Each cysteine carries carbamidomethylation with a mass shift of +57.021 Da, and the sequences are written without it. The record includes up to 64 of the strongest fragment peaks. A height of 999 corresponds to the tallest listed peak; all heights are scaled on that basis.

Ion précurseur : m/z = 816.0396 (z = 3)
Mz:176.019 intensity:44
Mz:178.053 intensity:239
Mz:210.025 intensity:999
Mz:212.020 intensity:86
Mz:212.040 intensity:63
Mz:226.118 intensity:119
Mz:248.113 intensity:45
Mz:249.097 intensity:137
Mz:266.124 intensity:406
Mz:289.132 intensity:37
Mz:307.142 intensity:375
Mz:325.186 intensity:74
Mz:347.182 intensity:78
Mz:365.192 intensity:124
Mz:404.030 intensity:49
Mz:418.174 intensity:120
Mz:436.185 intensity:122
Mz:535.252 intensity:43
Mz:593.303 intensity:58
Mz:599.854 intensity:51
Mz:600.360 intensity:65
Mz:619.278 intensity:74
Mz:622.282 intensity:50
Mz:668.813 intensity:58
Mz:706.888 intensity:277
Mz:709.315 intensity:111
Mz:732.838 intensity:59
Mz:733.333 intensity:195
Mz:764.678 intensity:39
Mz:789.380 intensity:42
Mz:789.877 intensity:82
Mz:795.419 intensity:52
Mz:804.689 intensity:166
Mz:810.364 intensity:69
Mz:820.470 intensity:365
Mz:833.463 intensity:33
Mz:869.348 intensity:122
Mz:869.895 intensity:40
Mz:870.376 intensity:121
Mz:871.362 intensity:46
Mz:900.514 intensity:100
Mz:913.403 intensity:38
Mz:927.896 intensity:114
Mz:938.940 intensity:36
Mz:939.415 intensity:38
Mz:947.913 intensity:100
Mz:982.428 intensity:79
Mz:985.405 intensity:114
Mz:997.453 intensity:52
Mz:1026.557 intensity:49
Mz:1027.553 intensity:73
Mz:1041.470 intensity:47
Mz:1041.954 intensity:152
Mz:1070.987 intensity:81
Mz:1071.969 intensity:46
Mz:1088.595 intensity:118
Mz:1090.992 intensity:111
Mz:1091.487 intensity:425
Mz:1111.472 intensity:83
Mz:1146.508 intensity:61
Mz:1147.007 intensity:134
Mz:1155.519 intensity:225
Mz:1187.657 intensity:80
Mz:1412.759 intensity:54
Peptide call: HQVLNDRDEEVELCSSVECK (high, 99%)
PTMs: only the fixed ones | Explained intensity: 36% | Bond coverage: 12 of 19 | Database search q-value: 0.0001 | Source protein: Clustered mitochondria protein homolog (CLUH, O75153) | Taxon: Homo sapiens | Stretches of unproven order: H1-Q2, L4-N5, R7-V11, C19-K20
Matched peaks: b(2)-H2O (248.113), b(2)-NH3 (249.097), b(2) (266.124), y(2)-H2O (289.132), y(2) (307.142), b(3)-H2O (347.182), b(3) (365.192), y(3)-H2O (418.174), y(3) (436.185), y(4) (535.252), y(5) (622.282), y(6) (709.315), b(12)++ (732.838), b(13)++ (789.380), prec-NH3+++ (810.364), y(7) (869.348), y(14)++ (870.376), y(15)++ (927.896), b(16)-NH3++ (947.913), y(8) (982.428), b(17)-NH3++ (997.453), y(18)++ (1090.992), y(9) (1111.472), y(19)-NH3++ (1146.508), y(19)-NH3++ isotope (1147.007)

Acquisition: The study's record names Homo sapiens and Mus musculus. Protein digestion was performed with trypsin. Instrument used: Q Exactive.